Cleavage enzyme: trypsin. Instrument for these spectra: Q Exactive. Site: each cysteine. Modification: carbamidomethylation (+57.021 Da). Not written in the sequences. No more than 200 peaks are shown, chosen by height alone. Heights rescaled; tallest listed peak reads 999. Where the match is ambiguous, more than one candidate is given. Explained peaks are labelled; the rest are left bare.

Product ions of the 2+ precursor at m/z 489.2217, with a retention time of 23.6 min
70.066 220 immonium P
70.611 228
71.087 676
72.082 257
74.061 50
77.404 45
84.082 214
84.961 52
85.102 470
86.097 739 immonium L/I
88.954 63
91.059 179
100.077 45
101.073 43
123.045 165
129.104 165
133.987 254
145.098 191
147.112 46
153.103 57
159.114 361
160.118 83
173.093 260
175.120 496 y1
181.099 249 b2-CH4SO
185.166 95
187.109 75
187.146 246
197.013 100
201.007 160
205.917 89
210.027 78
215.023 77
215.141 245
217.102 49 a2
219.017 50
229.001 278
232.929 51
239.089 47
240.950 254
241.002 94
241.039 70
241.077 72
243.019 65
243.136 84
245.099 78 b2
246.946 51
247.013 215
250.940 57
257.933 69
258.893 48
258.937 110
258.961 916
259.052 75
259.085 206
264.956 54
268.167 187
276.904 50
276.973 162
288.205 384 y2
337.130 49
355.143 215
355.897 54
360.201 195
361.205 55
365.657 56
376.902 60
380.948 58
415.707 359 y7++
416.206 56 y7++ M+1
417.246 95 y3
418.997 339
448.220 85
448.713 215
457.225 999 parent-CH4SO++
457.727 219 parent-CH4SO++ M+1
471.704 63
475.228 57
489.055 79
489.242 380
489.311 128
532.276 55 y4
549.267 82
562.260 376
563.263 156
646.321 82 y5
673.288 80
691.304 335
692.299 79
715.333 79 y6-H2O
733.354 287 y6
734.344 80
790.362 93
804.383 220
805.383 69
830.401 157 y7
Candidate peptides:
- M[Oxidation]PSNDEIR (0.50)
- M[Oxidation]PSNDELR (0.50)
The sequence fits with Ile and with Leu.